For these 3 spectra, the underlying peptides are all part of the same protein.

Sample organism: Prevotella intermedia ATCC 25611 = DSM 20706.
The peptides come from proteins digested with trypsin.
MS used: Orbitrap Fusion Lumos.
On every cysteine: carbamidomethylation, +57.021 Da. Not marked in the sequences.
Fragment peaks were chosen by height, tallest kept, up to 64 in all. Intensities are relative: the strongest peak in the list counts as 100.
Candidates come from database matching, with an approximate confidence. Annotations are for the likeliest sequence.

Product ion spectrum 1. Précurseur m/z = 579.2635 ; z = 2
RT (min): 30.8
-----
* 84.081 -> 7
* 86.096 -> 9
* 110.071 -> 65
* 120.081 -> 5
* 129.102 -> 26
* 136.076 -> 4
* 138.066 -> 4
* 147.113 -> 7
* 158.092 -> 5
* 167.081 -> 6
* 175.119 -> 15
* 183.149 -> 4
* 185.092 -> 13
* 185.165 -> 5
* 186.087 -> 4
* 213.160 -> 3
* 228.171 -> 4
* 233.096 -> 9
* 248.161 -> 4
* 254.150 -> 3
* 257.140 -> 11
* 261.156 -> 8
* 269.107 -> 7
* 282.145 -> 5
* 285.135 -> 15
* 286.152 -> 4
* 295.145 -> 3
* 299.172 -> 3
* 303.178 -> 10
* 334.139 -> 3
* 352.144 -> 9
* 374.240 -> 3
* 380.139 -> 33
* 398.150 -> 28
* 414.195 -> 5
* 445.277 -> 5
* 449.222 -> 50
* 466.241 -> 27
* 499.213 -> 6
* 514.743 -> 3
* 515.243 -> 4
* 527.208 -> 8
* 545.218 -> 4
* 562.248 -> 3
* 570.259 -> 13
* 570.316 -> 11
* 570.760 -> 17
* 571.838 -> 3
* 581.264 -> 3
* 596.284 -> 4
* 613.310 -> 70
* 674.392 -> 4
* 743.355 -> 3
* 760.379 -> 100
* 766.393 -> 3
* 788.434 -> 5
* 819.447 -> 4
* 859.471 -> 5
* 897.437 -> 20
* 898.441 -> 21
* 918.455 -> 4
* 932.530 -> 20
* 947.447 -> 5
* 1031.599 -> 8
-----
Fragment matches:
175.119 y1
303.178 y3
466.241 y4
613.310 y5
760.379 y6
897.437 y7
449.222 y7²⁺
514.743 y8²⁺
398.150 b3
545.218 b4
158.092 y1-NH3
286.152 y3-NH3
596.284 y5-NH3
743.355 y6-NH3
380.139 b3-H2O
527.208 b4-H2O
233.096 a2
570.259 p-H2O²⁺
257.140 int. HF-CO
269.107 int. MH
285.135 int. HF
295.145 int. FF
110.071 immonium H
120.081 immonium F
136.076 immonium Y
570.760 p-H2O²⁺ iso1
898.441 y7 iso1
Match: EMHFFYGAR (0.99)

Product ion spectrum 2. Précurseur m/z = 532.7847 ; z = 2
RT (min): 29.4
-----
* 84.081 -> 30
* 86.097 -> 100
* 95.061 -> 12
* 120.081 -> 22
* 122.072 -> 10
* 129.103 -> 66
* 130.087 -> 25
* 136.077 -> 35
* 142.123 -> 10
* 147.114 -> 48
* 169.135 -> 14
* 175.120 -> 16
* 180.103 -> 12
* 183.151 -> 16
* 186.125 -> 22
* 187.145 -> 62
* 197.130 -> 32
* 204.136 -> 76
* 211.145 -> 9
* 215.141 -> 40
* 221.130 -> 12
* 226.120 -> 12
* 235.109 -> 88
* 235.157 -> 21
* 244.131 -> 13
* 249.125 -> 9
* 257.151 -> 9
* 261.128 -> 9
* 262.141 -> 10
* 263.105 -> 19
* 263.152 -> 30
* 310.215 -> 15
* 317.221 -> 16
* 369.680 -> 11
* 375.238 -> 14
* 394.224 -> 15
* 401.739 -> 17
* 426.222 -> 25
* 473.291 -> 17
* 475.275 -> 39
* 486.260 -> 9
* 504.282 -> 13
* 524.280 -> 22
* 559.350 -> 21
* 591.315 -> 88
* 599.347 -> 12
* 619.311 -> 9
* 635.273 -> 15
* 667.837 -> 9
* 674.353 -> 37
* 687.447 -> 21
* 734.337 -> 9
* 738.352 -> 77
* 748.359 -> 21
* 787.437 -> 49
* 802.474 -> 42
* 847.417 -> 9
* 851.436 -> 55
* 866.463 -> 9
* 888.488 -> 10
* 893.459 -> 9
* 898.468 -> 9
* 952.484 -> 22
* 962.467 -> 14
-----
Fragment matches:
147.114 y1
204.136 y2
317.221 y3
559.350 y5
687.447 y6
802.474 y7
401.739 y7²⁺
475.275 y8²⁺
263.105 b2
635.273 b5
748.359 b6
129.103 y1-H2O
130.087 y1-NH3
186.125 y2-H2O
235.109 a2
524.280 p-NH3²⁺
486.260 int. DKEL
84.081 immonium K-NH3
86.097 immonium L/I
120.081 immonium F
Match: DFDKELIGK (0.99)
Probable second peptide in the scan: LTLM(ox)SESLR [z=2] - y1 175.120, b2 215.141, y3 375.238, y4 504.282, y5 591.315, y6 738.352, y7 851.436, y8 952.484

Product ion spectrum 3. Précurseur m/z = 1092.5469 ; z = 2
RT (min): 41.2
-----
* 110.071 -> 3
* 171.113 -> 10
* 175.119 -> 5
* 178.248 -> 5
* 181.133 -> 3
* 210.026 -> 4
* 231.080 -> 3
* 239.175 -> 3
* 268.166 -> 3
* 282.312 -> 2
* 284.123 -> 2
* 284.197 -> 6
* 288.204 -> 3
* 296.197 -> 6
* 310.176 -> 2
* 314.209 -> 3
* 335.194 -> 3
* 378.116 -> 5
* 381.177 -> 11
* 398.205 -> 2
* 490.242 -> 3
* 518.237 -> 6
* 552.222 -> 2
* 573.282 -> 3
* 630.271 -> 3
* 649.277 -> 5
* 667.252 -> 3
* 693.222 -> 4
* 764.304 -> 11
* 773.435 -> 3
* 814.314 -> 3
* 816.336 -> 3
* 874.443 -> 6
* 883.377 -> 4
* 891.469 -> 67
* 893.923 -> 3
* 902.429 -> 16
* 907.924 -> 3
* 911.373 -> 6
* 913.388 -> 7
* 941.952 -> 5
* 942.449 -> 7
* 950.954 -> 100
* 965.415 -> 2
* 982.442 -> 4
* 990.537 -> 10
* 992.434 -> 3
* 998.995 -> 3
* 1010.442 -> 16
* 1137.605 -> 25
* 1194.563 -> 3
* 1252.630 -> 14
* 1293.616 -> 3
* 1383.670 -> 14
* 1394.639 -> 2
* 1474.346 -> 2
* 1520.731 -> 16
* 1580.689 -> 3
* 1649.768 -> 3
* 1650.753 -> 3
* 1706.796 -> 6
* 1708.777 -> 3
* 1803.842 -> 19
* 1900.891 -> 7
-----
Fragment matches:
175.119 y1
288.204 y2
891.469 y8
990.537 y9
1137.605 y10
1252.630 y11
1383.670 y12
1520.731 y13
1649.768 y14
1706.796 y15
1803.842 y16
902.429 y16²⁺
1900.891 y17
950.954 y17²⁺
171.113 b2
284.197 b3
1194.563 b11
874.443 y8-NH3
941.952 y17-H2O²⁺
942.449 y17-NH3²⁺
284.123 int. PGE
381.177 int. PPGE
518.237 int. PPGEH
552.222 int. PGEHM
649.277 int. PPGEHM
667.252 int. PGEHMD
110.071 immonium H
Match: VALPPGEHMDFVPGSYAQIR (0.99)

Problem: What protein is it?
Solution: Na(+)-translocating NADH-quinone reductase subunit F (nqrF, A0A2A6EE71).

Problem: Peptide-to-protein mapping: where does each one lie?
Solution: VALPPGEHMDFVPGSYAQIR (151-170), DFDKELIGK (182-190), EMHFFYGAR (316-324).

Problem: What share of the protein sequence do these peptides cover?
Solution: Coverage: 38 of 422 residues, 9%.